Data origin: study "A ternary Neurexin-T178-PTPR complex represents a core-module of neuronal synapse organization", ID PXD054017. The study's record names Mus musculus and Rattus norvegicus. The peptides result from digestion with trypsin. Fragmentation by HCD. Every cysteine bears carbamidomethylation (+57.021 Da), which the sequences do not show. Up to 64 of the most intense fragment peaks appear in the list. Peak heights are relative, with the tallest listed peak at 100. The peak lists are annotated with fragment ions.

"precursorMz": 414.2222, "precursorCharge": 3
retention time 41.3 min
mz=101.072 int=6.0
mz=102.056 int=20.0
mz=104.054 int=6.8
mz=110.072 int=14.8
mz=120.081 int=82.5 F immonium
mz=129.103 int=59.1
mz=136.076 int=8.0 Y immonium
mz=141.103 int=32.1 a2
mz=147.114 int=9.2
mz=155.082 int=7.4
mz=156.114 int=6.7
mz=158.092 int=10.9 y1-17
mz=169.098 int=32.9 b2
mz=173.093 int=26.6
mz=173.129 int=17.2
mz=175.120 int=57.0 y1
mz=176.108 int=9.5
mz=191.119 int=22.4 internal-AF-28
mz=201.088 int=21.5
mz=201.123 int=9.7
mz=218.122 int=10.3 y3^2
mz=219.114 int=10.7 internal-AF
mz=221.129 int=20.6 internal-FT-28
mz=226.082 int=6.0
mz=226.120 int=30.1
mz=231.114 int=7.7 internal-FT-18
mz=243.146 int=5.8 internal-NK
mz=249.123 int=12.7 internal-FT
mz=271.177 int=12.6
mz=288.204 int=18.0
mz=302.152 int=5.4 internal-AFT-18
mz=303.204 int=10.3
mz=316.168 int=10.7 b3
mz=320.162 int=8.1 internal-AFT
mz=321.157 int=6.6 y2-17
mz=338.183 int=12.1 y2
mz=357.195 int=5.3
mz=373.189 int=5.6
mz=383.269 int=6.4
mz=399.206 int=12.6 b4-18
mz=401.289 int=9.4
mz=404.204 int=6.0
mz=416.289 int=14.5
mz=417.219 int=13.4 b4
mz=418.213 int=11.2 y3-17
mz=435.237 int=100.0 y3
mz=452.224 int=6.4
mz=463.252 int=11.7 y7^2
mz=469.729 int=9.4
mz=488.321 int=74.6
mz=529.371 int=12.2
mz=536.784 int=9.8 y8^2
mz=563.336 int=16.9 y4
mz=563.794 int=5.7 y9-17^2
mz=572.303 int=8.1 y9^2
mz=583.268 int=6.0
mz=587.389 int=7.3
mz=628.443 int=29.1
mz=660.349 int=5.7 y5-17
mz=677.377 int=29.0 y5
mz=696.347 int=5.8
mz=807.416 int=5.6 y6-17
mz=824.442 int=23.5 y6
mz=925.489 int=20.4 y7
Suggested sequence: PAFTFNKPYR - 99%
Chemical formula: C60H85N15O14
Monoisotopic mass: 1239.6400 Da
Precursor error: +3.8 ppm
Share of listed intensity explained: 56%
Backbone bonds with an ion: 9 of 9
Precursor neutral mass: 1239.645 Da
Order taken from the database: none